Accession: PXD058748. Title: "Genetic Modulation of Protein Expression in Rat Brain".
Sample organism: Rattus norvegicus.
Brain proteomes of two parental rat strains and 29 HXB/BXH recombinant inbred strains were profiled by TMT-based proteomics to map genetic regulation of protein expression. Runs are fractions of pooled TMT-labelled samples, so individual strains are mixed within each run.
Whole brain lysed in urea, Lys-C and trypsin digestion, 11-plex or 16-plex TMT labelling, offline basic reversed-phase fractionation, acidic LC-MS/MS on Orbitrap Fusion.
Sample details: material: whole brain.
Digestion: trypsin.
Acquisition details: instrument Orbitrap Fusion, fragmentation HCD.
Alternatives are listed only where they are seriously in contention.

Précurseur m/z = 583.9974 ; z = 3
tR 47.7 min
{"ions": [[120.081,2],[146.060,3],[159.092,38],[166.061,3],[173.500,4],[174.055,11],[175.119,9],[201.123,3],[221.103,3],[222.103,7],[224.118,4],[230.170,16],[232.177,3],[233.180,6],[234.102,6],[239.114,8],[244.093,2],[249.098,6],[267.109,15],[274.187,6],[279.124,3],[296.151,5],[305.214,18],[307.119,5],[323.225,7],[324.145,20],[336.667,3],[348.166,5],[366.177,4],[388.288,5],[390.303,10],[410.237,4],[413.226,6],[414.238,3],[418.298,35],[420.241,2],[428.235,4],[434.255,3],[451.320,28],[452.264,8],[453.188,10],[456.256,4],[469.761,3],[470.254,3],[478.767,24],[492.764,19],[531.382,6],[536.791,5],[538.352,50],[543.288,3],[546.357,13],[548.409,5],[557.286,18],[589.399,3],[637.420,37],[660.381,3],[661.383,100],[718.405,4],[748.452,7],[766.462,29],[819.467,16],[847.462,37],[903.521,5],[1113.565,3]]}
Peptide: (+304.21)-LQDWHEVSK(+304.21), probability 99%
Mods: a TMTpro tag on the N-terminus and a TMTpro tag on K9; Formula: C67[13C]14H126N16[15N]4O22; Calculated mass: 1748.9707 Da; Share of listed intensity explained: 74%; Backbone bonds with an ion: 8 of 8; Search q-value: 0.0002; Taxon: Rattus norvegicus; Observed mass: 1748.970 Da; Residues the ladder does not order: none
Fragment annotation: 159.09 = imm. W | 239.11 = int(HE-CO) | 244.09 = int(QD) | 249.10 = int(HE-H2O) | 267.11 = int(HE) | 296.15 = int(WH-CO) | 305.21 = cleaved tag | 324.15 = int(WH) | 348.17 = int(HEV-H2O) | 366.18 = int(HEV) | 390.30 = a1 | 418.30 = b1 | 451.32 = y1 | 452.26 = y5²⁺ | 453.19 = int(WHE) | 492.76 = b5²⁺ | 536.79 = y6-NH3²⁺ | 538.35 = y2 | 546.36 = b2 | 557.29 = b6²⁺ | 637.42 = y3 | 661.38 = b3 | 748.45 = y4-H2O | 766.46 = y4 | 819.47 = a4 | 847.46 = b4 | 903.52 = y5 | 1113.57 = b6